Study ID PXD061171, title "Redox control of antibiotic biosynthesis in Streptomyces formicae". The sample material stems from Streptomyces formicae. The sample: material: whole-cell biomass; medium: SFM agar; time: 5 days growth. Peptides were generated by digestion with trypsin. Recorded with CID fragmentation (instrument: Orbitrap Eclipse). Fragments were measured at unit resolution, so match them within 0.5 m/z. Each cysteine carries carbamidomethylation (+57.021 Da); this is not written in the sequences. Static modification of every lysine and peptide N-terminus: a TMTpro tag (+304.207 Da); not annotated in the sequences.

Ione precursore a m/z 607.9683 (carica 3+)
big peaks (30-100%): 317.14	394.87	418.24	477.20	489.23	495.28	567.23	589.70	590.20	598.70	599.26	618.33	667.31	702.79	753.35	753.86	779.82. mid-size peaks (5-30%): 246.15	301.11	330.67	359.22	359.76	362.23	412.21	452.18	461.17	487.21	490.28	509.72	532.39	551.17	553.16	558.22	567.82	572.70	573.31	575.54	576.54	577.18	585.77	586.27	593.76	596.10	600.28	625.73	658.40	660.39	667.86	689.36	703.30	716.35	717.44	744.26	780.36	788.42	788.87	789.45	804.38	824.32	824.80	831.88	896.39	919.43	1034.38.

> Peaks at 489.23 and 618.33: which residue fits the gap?
Taking the difference yields 129.10, in agreement with glutamate (E), residue mass 129.04.

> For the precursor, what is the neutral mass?
A neutral mass of 1820.883 Da follows from (m/z − 1.00728) × 3.

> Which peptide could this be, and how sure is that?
{"LGGAGGADDDAEATAAR": "99%"}

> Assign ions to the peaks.
246.15 = y2 | 317.14 = y3 | 489.23 = y5 | 618.33 = y6 | 689.36 = y7 | 804.38 = y8 | 919.43 = y9 | 1034.38 = y10 | 553.16 = y11++ | 532.39 = b3 | 660.39 = b5 | 717.44 = b6 | 788.42 = b7 | 509.72 = b9++ | 567.23 = b10++ | 667.31 = b12++ | 753.35 = b14++ | 788.87 = b15++ | 824.32 = b16++ | 558.22 = b10-H2O++ | 593.76 = b11-H2O++ | 658.40 = b12-H2O++ | 779.82 = b15-H2O++ | 418.24 = y4 or b1 | 702.79 = y16++ or b13++ | 490.28 = y5 isotope